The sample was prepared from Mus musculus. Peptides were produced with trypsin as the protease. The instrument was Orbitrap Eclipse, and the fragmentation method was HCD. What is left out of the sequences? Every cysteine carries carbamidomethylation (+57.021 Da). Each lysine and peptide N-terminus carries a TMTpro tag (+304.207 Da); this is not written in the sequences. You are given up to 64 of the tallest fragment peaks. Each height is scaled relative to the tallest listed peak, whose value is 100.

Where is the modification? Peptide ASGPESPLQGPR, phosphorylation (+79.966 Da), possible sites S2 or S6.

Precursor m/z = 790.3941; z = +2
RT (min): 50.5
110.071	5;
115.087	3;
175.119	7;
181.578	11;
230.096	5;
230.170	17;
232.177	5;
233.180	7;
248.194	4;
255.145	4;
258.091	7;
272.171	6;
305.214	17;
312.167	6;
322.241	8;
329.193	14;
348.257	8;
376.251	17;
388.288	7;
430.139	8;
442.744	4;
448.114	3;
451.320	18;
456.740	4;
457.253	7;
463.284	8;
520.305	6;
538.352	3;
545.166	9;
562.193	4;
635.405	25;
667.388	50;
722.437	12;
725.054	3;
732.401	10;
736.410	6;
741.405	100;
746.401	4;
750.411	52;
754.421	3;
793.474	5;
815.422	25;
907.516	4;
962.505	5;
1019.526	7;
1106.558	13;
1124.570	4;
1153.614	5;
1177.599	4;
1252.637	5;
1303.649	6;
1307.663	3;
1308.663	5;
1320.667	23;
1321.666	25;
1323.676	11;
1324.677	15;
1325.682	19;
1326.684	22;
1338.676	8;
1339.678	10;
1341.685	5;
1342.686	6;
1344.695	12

Checked against b2 at 463.284, b3 at 520.305 and b5 at 746.401: S6 fits, no fit for S2. The modification is placed on S6, which gives ASGPES[Phospho]PLQGPR.

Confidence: firm
Marked peaks:
y1: 175.12
y2-NH3: 255.15
y2: 272.17
intact tag: 305.21
y3-NH3: 312.17
y3: 329.19
a1: 348.26
b1: 376.25
y4: 457.25
b2: 463.28
b3: 520.31
y6: 667.39
y7-H3PO4: 736.41
precursor-H3PO4^2: 741.41
b5: 746.40
b6-H3PO4: 815.42
y9-H3PO4: 962.51
y10-H3PO4: 1019.53
y11-H3PO4: 1106.56
b9-H3PO4: 1153.61